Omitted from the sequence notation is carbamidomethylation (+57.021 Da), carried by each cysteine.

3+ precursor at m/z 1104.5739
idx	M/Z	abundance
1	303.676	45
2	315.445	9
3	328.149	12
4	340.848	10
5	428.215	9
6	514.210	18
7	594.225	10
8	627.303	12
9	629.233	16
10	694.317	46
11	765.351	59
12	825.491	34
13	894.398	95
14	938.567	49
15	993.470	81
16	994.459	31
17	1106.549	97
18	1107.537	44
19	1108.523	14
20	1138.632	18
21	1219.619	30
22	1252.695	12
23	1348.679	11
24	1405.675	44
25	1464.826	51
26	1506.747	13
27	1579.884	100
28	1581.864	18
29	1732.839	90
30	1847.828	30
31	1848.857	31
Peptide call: TRLLNQVIAENLVDPETGEILVEAGTEMTR, probable
Calculated monoisotopic mass: 3310.7079 Da
Precursor mass error: -2.4 ppm
Matched intensity: 75%
Cleavages seen: 14 of 29
Source protein: DNA-directed RNA polymerase subunit beta (rpoB, Q8DS46)
Identified fragments:
- y6, 694.317
- y7, 765.351
- y8, 894.398
- y9, 993.470
- y10, 1106.549
- y11, 1219.619
- y12, 1348.679
- y13, 1405.675
- y14, 1506.747
- y16, 1732.839
- b7, 825.491
- b8, 938.567
- b11, 1252.695
- b13, 1464.826
- b14, 1579.884
- int. PET, 328.149
- int. IAEN, 428.215
- int. PETGE, 514.210

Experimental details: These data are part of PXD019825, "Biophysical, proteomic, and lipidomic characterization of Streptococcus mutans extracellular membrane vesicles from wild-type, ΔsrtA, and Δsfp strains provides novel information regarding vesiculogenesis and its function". Sample origin: Streptococcus mutans serotype C. The protein sample was treated with trypsin for digestion. Mass spectrometer used: Q Exactive HF.